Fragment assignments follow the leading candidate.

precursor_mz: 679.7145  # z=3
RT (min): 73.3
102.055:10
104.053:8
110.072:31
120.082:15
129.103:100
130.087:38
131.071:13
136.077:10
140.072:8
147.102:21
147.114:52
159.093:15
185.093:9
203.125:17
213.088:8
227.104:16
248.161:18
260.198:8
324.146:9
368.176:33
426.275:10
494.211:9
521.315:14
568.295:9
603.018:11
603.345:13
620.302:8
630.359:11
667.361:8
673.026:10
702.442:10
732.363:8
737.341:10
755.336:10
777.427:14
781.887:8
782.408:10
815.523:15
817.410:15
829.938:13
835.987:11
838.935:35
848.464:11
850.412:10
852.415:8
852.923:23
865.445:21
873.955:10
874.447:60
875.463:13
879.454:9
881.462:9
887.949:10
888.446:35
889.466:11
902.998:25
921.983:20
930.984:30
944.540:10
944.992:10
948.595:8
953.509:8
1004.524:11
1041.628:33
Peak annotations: 102.055 is E immonium | 104.053 is M immonium | 110.072 is H immonium | 129.103 is y(1)-18 | 130.087 is y(1)-17 | 147.114 is y(1) | 159.093 is W immonium | 203.125 is a(2) | 248.161 is y(2) | 368.176 is b(3) | 426.275 is internal SIKP | 521.315 is y(9)^2 | 702.442 is y(6) | 755.336 is b(6) | 782.408 is b(13)^2 | 815.523 is y(7) | 829.938 is b(14)-18^2 | 838.935 is b(14)^2 | 850.412 is b(7)-18 | 944.540 is y(16)-18^2 | 1041.628 is y(9)
Match: MVHWNSIKPEIIDLLTK
Confidence: confident, 99%
PTMs: none
Calculated mass: 2036.1129 Da
Mass error: +4.3 ppm
Explained intensity: 45%
Bonds covered: 9 of 16
Protein match: NifU-like protein, mitochondrial (NFU1, P32860)
Residues: 96-112
Neutral mass: 2036.122 Da

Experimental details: Sample species: Saccharomyces cerevisiae. Percoll-gradient purified mitochondria from YPGlyA-grown cells, guanidine lysis, acetone precipitation, tryptic digestion; Evosep One with Orbitrap Exploris 480, DDA positive mode; searches include phosphoadenosine (HKSTY) and phosphorylation variable modifications. The sample: material: mitochondria; genotype: wild type; method: Orbitrap Exploris 480, DDA positive mode. Proteins were proteolysed with trypsin. Fragment ions were generated by HCD.